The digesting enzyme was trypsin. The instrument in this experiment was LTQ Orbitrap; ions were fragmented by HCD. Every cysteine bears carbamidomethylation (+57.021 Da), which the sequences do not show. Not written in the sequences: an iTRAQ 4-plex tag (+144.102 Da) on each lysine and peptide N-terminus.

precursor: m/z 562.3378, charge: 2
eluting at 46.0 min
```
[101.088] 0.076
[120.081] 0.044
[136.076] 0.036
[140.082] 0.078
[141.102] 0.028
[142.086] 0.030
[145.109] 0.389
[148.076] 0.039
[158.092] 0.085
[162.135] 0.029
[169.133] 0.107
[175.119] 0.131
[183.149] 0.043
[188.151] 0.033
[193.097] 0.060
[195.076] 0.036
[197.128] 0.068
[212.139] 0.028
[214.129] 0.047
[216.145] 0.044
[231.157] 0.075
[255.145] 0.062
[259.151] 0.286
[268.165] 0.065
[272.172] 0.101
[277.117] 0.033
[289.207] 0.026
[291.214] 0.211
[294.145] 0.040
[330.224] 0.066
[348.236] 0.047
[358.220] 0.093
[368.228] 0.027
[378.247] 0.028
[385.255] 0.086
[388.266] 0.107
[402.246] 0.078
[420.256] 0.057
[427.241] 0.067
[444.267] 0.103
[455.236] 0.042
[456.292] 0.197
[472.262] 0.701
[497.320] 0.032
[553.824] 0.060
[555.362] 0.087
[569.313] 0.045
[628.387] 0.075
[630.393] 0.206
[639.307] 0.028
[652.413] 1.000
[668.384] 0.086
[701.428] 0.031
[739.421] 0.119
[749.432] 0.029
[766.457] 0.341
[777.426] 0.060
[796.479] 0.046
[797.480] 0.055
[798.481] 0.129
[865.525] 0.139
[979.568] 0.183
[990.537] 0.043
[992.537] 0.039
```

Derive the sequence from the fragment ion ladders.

The neutral mass is 1122.661 Da for the 2+ precursor at m/z 562.3378.

Starting from water plus a proton (19.018), the y series reads from the C-terminus:
y1 175.119: +156.101 = R
y2 272.172: +97.053 = P
y3 385.255: +113.083 = L/I
y4 456.292: +71.037 = A
y5 555.362: +99.070 = V
y6 652.413: +97.051 = P
y7 766.457: +114.044 = N
y8 865.525: +99.068 = V
Final y -> MH+: 258.14 = N with the terminal +144.10

We read the b series from the N-terminus, starting from a proton (1.007):
b1 259.151: +258.144 = N with the terminal +144.10
b2 358.220: +99.069 = V
b3 472.262: +114.042 = N
b4 569.313: +97.051 = P
b5 668.384: +99.071 = V
b6 739.421: +71.037 = A
Gap between the last b ion and the whole peptide (MH+, less water): 366.24 = a gap of unknown composition

The spectrum matches NVNPVALPR, whose calculated mass is 1122.663 Da. These steps cannot tell L from I.

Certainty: very strong
Peaks accounted for: tag ion (145.109) | y1-NH3 (158.092) | int PV-CO (169.133) | y1 (175.119) | int PV (197.128) | a1 (231.157) | y2-NH3 (255.145) | b1 (259.151) | int PVA (268.165) | y2 (272.172) | a2 (330.224) | b2 (358.220) | y3-NH3 (368.228) | y3 (385.255) | a3 (444.267) | b3-NH3 (455.236) | y4 (456.292) | b3 (472.262) | precursor-NH3²⁺ (553.824) | y5 (555.362) | b4 (569.313) | y6 (652.413) | b5 (668.384) | b6 (739.421) | y7-NH3 (749.432) | y7 (766.457) | y8 (865.525)